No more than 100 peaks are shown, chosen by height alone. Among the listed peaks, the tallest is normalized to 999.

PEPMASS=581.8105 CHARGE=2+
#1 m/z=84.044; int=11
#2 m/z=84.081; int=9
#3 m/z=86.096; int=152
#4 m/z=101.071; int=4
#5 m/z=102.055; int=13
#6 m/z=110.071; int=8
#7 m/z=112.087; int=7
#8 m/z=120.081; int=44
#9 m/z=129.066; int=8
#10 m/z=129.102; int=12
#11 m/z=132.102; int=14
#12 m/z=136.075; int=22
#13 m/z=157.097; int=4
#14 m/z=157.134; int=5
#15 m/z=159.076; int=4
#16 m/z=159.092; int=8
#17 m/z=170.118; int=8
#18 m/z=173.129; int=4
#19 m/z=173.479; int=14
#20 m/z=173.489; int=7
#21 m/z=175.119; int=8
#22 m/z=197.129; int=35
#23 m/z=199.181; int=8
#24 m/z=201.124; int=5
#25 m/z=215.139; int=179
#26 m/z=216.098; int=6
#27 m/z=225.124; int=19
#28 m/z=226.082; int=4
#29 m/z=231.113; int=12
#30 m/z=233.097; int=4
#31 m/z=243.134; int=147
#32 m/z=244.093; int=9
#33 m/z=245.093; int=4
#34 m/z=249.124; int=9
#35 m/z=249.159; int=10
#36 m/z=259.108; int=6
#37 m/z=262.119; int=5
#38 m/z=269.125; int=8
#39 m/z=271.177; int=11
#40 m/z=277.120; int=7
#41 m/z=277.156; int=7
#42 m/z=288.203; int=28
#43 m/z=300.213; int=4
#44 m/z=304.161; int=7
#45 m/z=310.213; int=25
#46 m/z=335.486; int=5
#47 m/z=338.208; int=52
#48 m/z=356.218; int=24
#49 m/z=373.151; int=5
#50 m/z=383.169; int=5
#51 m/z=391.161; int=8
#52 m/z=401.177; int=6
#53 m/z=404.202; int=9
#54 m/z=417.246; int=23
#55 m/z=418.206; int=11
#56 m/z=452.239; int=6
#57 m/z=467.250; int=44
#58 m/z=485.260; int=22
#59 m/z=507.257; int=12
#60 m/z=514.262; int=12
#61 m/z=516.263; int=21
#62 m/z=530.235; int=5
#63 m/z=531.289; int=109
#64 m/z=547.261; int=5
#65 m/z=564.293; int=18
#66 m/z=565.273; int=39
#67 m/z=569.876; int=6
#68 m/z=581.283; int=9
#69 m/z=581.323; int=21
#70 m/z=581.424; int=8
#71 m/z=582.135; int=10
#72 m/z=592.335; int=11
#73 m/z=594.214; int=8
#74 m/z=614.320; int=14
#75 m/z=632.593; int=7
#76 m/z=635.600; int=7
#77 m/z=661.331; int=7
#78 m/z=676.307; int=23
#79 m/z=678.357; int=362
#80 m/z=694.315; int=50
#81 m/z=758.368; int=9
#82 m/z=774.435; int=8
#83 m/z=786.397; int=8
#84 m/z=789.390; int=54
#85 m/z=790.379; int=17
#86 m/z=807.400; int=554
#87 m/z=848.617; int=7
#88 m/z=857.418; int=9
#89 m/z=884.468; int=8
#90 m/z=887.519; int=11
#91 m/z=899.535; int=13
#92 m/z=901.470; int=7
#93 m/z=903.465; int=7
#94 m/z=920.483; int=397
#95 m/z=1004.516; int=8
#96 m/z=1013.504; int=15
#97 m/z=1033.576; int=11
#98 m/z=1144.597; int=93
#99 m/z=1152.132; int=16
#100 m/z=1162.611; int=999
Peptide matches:
  ELIEFNERL (99%)
PTMs: none; Chemical formula: C52H83N13O17; Intensity explained: 83%; Cleavages seen: 8 of 8; From protein: Sorting nexin-29 (SNX29, Q8TEQ0); Protein positions: 601-609; Species: Homo sapiens; Order not shown by the fragments: none
Identified fragments: immonium E-H2O 84.044, immonium L/I 86.096, a(1) 102.055, immonium R-NH3 112.087, immonium F 120.081, y(1) 132.102, a(2) 215.139, int NE-CO 216.098, b(2)-H2O 225.124, int NE-H2O 226.082, b(2) 243.134, int NE 244.093, int EF-CO 249.124, int EF-H2O 259.108, int FN 262.119, y(2)-NH3 271.177, int EF 277.120, y(2) 288.203, b(3)-H2O 338.208, b(3) 356.218, int EFN-H2O 373.151, int EFN 391.161, y(6)²⁺ 404.202, y(3) 417.246, b(4)-H2O 467.250, b(4) 485.260, b(8)-H2O²⁺ 507.257, y(4)-NH3 514.262, b(8)²⁺ 516.263, y(4) 531.289, int FNER 547.261, b(5)-H2O 614.320, y(5)-NH3 661.331, y(5) 678.357, y(6)-H2O 789.390, y(6)-NH3 790.379, y(6) 807.400, y(7)-NH3 903.465, y(7) 920.483, b(8)-H2O 1013.504, y(8) 1033.576, prec 1162.611

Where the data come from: Sample source (organism): Homo sapiens. Experimental condition: run type: fraction series; strain: SK-N-MC expressing HLA-A*02:01; material: cells; health: Ewing sarcoma; treatment: untreated; extract: HLA class I peptides (bb7.2 immunoprecipitation); fraction: 6. The peptides were not produced by a protease digestion step. Measured on Orbitrap Fusion.